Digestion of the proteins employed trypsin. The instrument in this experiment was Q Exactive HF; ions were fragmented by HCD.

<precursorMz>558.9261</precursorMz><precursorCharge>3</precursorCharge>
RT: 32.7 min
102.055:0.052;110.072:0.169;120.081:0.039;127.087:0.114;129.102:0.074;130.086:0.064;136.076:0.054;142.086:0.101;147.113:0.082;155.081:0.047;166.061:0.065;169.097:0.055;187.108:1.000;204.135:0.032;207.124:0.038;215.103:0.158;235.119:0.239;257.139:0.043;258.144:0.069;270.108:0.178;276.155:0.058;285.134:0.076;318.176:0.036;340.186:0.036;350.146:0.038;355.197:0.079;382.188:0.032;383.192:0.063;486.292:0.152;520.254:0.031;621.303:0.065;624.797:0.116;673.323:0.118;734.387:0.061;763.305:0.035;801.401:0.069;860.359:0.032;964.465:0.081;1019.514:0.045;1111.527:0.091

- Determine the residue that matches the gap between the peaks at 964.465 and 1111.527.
  Spacing 147.062 -> phenylalanine (F), residue mass 147.068.

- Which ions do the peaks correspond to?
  {"102.055": "imm. E", "110.072": "imm. H", "120.081": "imm. F", "129.102": "y1-H2O", "130.086": "y1-NH3", "136.076": "imm. Y", "147.113": "y1", "187.108": "a2", "207.124": "int(PH-CO)", "215.103": "b2", "235.119": "int(PH)", "257.139": "int(HF-CO)", "258.144": "y2-H2O", "276.155": "y2", "285.134": "int(HF)", "340.186": "int(EPL)", "350.146": "int(DPH)", "382.188": "int(PHF)", "486.292": "y4", "624.797": "y10^2", "673.323": "y11^2", "801.401": "y7", "964.465": "y8", "1111.527": "y9"}

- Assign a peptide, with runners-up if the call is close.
  DVDPHFYGEEPLEK
Conf.: 99%
Could also be: none close

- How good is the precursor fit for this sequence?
  The calculated value is m/z 558.9264, and the resulting error is -0.5 ppm.

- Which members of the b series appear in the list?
  b2.